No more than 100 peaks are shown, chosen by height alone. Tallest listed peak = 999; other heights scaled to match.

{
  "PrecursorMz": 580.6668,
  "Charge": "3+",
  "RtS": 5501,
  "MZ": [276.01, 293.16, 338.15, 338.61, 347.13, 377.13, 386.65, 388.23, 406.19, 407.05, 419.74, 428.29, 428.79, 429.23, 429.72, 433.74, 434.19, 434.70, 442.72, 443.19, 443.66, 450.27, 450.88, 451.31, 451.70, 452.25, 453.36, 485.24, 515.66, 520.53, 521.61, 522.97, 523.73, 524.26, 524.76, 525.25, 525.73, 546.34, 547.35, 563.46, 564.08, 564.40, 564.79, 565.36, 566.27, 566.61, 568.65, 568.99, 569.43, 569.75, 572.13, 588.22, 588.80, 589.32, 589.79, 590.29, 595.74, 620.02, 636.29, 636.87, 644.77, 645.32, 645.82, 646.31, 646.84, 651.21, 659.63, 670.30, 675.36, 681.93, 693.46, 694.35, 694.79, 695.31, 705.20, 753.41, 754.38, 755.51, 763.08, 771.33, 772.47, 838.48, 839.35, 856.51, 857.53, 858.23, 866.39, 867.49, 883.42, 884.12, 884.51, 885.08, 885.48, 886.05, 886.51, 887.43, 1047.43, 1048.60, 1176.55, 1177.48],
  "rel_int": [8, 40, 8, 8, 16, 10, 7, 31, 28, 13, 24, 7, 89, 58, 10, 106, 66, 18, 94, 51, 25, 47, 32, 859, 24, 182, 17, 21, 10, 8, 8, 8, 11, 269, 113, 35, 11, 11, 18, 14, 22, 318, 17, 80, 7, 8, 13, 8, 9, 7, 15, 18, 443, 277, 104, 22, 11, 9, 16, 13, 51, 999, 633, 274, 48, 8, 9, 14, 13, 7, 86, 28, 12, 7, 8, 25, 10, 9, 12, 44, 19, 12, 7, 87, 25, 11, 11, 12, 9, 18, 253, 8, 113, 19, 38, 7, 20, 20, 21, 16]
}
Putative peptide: [+304.2071]-MYATIYELK[+304.2071] - 0.99
PTMs: a TMTpro tag on the N-terminus and a TMTpro tag on K9 | Formula: C69[13C]14H132N12[15N]4O21S | Precursor mass error: -2.2 ppm | Bond coverage: 5 of 8 | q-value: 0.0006
Fragment annotation: y1 451.31; y2 564.40; y3 693.46; y4 856.51; y4^2+ 428.79; y5^2+ 485.24; b4 771.33; b5 884.51; b5^2+ 442.72; b6 1047.43; b6^2+ 524.26; b7 1176.55; b7^2+ 588.80; b8^2+ 645.32; y4-H2O^2+ 419.74; b4-H2O 753.41; b5-H2O^2+ 433.74; y3 isotope 694.35; b4-H2O isotope 754.38; b4 isotope 772.47; y4 isotope 857.53; b7 isotope 1177.48

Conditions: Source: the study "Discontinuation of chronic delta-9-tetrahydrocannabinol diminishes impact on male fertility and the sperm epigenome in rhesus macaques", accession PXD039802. The biological material was derived from Macaca mulatta. The sample: run type: fraction series; material: seminal fluid; mixed conditions: pre-THC, moderate THC, heavy THC and post-discontinuation samples plus pooled reference. The protease used was trypsin. MS instrument: Orbitrap Fusion. Fragment tolerance: 0.5 m/z.